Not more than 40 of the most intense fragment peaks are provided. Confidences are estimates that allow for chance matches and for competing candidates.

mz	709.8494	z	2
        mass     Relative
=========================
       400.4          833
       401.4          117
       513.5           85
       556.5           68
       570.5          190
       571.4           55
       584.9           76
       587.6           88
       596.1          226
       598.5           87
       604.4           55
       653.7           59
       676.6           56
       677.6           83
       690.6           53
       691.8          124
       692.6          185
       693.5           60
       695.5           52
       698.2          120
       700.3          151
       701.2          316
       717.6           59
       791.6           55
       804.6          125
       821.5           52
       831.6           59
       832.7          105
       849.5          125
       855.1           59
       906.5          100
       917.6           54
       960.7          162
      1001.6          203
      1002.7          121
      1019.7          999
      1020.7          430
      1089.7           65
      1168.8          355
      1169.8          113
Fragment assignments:
| m/z | ion |
|---|---|
| 400.4 | y3 +PQR |
| 513.5 | y4 +L |
| 570.5 | y5 +G |
| 717.6 | y6 +F |
| 832.7 | y7 +D |
| 960.7 | y8 +Q |
| 1089.7 | y9 +E |
| 596.1 | y10^2 +T |
| 849.5 | b7 |
| 906.5 | b8 +G |
| 1019.7 | b9 +L |
| 831.6 | b7-H2O |
| 1001.6 | b9-H2O |
| 821.5 | a7 |
| 701.2 | p-H2O^2 |
| 401.4 | y3 M+1 |
| 571.4 | y5 M+1 |
| 1002.7 | b9-H2O M+1 |
| 1020.7 | b9 M+1 |
Sequence: DLTEQDFGLPQR
How sure: very strong
Alternatives: none
Modified residues: none; Mass error: +0.3 ppm; Cleavages seen: 8 of 11; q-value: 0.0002; Precursor neutral mass: 1417.684 Da; Order not shown by the fragments: D1-L2, P10-R12

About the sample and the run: Taxon: Selaginella moellendorffii. Conditions of this sample: run type: fraction series; material: green tissue; extract: native protein extract, size exclusion chromatography; fraction: SEC fraction 05. Proteins were cut into peptides with trypsin. Measured on Orbitrap Fusion Lumos. Low-resolution MS/MS; allow 0.5 m/z on fragment masses.